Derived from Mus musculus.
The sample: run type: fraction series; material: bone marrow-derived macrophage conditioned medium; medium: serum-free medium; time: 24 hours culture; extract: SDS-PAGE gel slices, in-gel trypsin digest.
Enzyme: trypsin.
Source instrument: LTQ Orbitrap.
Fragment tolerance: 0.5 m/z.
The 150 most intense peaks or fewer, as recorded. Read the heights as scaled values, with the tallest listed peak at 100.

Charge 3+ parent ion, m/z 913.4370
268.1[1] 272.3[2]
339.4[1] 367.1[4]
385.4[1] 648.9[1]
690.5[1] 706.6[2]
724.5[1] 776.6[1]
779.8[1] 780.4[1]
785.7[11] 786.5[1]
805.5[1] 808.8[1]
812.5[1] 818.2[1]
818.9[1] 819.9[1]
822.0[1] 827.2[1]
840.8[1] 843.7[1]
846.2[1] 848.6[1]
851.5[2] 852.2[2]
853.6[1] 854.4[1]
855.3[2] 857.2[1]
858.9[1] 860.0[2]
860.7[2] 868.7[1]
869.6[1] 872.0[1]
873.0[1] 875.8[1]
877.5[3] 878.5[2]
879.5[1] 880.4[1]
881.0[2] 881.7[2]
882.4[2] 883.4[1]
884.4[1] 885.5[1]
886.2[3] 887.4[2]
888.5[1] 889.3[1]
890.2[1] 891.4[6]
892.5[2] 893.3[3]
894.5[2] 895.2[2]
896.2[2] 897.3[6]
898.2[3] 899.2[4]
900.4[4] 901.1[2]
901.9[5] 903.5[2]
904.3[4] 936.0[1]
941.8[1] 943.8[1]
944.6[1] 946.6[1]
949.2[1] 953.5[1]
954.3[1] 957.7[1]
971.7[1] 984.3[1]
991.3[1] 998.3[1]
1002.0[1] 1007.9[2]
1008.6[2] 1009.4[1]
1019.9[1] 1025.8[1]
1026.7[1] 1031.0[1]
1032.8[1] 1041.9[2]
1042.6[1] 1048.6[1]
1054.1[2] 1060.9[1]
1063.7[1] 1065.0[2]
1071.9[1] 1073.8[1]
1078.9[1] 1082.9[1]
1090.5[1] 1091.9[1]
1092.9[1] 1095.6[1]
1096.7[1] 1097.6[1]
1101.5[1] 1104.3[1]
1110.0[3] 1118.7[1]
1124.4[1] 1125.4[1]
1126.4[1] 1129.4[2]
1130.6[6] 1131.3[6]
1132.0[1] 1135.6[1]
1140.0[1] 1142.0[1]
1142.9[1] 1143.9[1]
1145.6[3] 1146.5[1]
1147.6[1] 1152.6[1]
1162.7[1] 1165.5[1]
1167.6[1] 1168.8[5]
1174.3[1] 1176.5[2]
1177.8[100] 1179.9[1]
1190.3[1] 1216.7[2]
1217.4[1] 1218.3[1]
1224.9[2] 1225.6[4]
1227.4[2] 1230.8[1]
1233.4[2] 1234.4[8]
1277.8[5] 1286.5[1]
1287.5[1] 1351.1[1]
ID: ALTVPELTQQVFDAKNM[Oxidation]M[Oxidation]AAC[Carbamidomethyl]DPR, confident, 99%
Formula: C115H188N32O39S3 | Calculated mass: 2737.2874 Da | Share of listed intensity explained: 41% | Cleavages seen: 6 of 23 | From protein: Tubulin beta-5 chain (Tubb5, P99024) | Location: 283-306 | Species: Mus musculus | Neutral mass: 2737.289 Da
Ions assigned:
| m/z | ion |
|---|---|
| 367.1 | b4-18 |
| 785.7 | y20^3 |
| 852.2 | y22^3 |
| 893.3 | y15^2 |
| 1007.9 | y17^2 |
| 1177.8 | y20^2 |
| 1225.6 | y10 |
| 1234.4 | b22^2 |
| 1277.8 | y22^2 |